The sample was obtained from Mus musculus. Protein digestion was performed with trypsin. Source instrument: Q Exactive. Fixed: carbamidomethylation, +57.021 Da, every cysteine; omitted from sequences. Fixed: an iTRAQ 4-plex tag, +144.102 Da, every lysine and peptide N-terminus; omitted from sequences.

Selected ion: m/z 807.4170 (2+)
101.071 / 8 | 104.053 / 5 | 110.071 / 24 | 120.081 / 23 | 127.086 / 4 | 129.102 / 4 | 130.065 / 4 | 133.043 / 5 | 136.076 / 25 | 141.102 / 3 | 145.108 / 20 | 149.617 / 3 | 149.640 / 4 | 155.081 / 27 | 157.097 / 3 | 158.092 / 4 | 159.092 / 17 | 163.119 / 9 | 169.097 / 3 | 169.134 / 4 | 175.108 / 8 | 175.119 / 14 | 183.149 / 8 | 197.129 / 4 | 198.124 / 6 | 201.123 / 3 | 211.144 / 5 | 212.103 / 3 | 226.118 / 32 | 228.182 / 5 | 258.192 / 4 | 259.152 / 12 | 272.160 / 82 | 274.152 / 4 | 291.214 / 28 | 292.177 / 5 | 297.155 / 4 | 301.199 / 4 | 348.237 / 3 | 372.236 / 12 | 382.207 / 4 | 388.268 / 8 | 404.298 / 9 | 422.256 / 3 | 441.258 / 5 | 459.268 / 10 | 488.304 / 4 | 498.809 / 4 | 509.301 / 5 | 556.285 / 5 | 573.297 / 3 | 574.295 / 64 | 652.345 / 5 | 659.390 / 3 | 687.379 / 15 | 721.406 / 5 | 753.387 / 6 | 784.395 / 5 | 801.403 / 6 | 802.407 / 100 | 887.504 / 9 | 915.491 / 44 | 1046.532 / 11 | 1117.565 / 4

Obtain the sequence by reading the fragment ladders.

The precursor, m/z 807.4170 with charge state 2+, has neutral mass 1612.819 Da.

Start at 1.007 (a proton) and follow the b series from the N-terminus:
b1 259.152: +258.145 = N with the terminal +144.10
b2 372.236: +113.084 = L/I
b3 459.268: +87.032 = S
b4 574.295: +115.027 = D
b5 687.379: +113.084 = L/I
b6 802.407: +115.028 = D
b7 915.491: +113.084 = L/I
b8 1046.532: +131.041 = M
b9 1117.565: +71.033 = A
Beyond the last b ion, up to the whole peptide (MH+, less water): 478.25 = a gap, left open

That gives NLSDLDLMA(478.25 Da); these steps do not settle the rest. L stands for leucine or isoleucine, which have the same mass.

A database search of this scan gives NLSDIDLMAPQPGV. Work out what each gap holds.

478.25: PQPGV, 478.254 by calculation
Total: 1612.825 Da calculated, 1612.819 Da from the precursor.

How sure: 99%
Ions assigned:
y2 +GV 175.108
y3 +P 272.160
b1 +N 259.152
b2 +L 372.236
b3 +S 459.268
b4 +D 574.295
b5 +I 687.379
b6 +D 802.407
b7 +L 915.491
b8 +M 1046.532
b9 +A 1117.565
y2-H2O 157.097
y4-H2O 382.207
b3-H2O 441.258
b4-H2O 556.285
b6-H2O 784.395
internal PG-CO 127.086
internal AP-CO 141.102
internal PG 155.081
internal AP 169.097
internal PQ-CO 198.124
internal LS 201.123
internal PQ 226.118
internal APQ 297.155
imm. Q 101.071
imm. M 104.053
intact tag 145.108